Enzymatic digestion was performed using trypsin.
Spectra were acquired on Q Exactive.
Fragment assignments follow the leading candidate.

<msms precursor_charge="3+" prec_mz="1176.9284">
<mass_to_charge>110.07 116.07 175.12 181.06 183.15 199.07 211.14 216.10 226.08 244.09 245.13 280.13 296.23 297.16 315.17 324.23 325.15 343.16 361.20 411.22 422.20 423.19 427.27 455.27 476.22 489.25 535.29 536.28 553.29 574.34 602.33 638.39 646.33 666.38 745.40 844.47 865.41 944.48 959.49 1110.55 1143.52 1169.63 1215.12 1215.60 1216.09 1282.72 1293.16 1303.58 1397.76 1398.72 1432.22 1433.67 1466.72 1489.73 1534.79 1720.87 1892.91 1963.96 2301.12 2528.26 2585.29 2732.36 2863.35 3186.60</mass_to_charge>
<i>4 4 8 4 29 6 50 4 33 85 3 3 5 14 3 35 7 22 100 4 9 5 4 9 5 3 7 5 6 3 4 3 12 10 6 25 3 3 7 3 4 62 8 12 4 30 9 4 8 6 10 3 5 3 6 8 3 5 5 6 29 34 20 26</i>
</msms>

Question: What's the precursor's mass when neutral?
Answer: Result 3527.763 Da; calc: (m/z − 1.00728) × 3.

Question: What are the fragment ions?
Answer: y1 +R = 175.12 | y2 +W = 361.20 | y3 +D = 476.22 | y5 +GL = 646.33 | y6 +V = 745.40 | y7 +V = 844.47 | y8 +D = 959.49 | y10 +PL = 1169.63 | y11 +L = 1282.72 | y12 +D = 1397.76 | y13 +H = 1534.79 | y14 +W = 1720.87 | y16 +GD = 1892.91 | y17 +A = 1963.96 | y20 +SHL = 2301.12 | y22^2+ +GA = 1215.12 | y23 +V = 2528.26 | y24 +G = 2585.29 | y24^2+ = 1293.16 | y25 +F = 2732.36 | y26 +M = 2863.35 | y26^2+ = 1432.22 | y29 +PLI = 3186.60 | b2 +EN = 244.09 | b3 +V = 343.16 | b5 +PL = 553.29 | b6 +I = 666.38 | b8 +MF = 944.48 | b2-H2O = 226.08 | b3-H2O = 325.15 | b4-H2O = 422.20 | b4-NH3 = 423.19 | b5-H2O = 535.29 | b5-NH3 = 536.28 | a2 = 216.10 | a3 = 315.17 | a6 = 638.39 | int(PL-CO) = 183.15 | int(PL) = 211.14 | int(PLI) = 324.23 | int(PLIM) = 455.27 | int(PLIMF) = 602.33 | immonium H = 110.07

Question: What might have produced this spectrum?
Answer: ENVPLIMFGVGASHLAGDWHDLPLDVVGLDWR (0.99)

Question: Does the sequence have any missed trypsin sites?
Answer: No.

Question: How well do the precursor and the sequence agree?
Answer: Theory gives m/z 1176.9293; the error is then -0.7 ppm.

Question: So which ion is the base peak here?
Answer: The ion at m/z 361.20 is y2, corresponding to the last 2 residues (WR), charge 1+.

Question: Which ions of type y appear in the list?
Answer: y1, y2, y3, y5, y6, y7, y8, y10, y11, y12, y13, y14, y16, y17, y20, y22, y23, y24, y25, y26 and y29.